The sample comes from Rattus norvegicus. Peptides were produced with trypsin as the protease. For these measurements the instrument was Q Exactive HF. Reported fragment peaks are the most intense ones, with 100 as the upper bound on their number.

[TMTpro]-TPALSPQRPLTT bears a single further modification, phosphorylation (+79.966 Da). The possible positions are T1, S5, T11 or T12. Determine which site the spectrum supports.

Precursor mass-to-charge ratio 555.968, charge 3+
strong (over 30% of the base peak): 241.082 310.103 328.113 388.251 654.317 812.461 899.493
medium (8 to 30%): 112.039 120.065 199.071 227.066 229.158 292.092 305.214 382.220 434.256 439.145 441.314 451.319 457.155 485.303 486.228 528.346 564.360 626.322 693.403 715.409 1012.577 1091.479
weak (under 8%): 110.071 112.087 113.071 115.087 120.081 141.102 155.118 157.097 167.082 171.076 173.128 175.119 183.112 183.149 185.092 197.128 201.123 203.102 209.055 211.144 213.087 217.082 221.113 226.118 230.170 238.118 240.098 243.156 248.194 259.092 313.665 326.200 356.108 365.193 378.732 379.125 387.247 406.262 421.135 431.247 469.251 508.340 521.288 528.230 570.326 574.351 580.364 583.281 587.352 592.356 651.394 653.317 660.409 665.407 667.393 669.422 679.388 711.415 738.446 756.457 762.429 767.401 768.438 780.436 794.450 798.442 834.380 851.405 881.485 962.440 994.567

The ions b3 at 654.317, y8 at 899.493 and y9 at 1012.577 fit T1 and not S5. Placement on T1 fits b3 at 654.317, y7 at 812.461 and y8 at 899.493; placement on T11 does not. b3 at 654.317, y7 at 812.461 and y8 at 899.493 will fit T1 but will not fit T12. The residue carrying it is T1: [TMTpro]-T[Phospho]PALSPQRPLTT.

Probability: 99%
Peak labels: y7 812.46, b3 654.32, y8 899.49, y9 1012.58, b1 486.23, y6 715.41, b2-H3PO4 485.30, y1 120.07, a3 626.32, cleaved tag 305.21, int(PQRPLT) 693.40, int(PQR) 382.22, y2 221.11, y5 587.35, int(SPQR) 469.25, y2-H2O 203.10, y7-H2O 794.45, int(PQRPL) 592.36, y4 431.25, b2 583.28, y8-H2O 881.49, b4-H3PO4 669.42, y9-H2O 994.57, b5-H3PO4 756.46, b4 767.40, immonium R-NH3 112.09, y5-NH3 570.33